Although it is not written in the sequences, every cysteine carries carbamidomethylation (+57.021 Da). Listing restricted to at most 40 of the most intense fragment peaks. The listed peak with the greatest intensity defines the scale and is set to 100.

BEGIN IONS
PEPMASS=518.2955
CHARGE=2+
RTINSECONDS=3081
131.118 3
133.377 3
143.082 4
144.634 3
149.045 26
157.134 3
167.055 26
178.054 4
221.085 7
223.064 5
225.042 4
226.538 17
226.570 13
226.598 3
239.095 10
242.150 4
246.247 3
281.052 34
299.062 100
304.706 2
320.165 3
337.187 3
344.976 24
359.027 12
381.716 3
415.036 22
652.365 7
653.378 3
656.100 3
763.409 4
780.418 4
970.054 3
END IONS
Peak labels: 337.19: y2, 652.37: y5, 780.42: y6, 143.08: b2, 320.17: y2-NH3, 763.41: y6-NH3, 381.72: y6-H2O^2
Ranked matches:
* AALQTTIW(kyn)K 0.40
* other 0.60
Neutral mass: 1034.576 Da

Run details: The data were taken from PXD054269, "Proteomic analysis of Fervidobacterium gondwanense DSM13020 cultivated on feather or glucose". Species sampled: Fervidobacterium gondwanense DSM 13020. Sample conditions: strain: DSM 13020; genome: CP126501. Digestion: trypsin. The measurements were made on Orbitrap Exploris 480.